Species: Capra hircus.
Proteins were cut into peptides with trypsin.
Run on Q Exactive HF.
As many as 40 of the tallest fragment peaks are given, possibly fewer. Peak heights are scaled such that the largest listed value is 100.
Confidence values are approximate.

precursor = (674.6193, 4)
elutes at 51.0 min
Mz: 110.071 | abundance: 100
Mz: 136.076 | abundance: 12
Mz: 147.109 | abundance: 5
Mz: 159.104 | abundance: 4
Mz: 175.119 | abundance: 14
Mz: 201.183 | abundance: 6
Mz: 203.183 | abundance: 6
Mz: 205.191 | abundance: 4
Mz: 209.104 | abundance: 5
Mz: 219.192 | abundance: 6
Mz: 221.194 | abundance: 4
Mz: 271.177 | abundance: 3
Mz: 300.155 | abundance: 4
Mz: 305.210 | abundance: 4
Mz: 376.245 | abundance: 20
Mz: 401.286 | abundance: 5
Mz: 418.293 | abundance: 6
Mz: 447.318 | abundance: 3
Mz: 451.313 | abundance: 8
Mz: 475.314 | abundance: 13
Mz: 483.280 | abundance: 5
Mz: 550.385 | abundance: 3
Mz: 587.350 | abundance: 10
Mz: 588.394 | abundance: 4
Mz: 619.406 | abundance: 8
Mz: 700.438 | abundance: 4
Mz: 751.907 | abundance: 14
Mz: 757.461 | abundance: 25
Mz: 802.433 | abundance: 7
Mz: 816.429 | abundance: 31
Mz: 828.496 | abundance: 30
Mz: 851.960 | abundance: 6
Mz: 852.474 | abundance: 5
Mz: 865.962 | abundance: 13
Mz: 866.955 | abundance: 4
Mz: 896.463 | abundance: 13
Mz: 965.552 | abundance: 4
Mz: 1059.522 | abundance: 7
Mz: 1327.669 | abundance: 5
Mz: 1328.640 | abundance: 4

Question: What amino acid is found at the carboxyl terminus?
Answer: The residue is arginine (R).

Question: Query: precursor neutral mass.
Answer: Multiplying (m/z − 1.00728) by 4 gives a neutral mass of 2694.448 Da.

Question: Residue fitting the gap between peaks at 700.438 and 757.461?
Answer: The separation is 57.023, consistent with glycine (G) at residue mass 57.021.

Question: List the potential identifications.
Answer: [+304.2054]-AVLSAEQLRDDEVHAGLGELLR (secure)

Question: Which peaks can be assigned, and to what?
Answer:
mz,ion
175.119,y1
401.286,y3
587.350,y5
700.438,y6
757.461,y7
828.496,y8
965.552,y9
483.280,y9++
376.245,b1
475.314,b2
588.394,b3
751.907,b11++
816.429,b12++
865.962,b13++
271.177,y2-NH3
447.318,a2
209.104,HA internal
300.155,LGE internal
110.071,imm H
305.210,intact tag

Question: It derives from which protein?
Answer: Serpin H1 (A0A8C2P708), residues 163 to 184 (not unique: other genes encoding it, 3).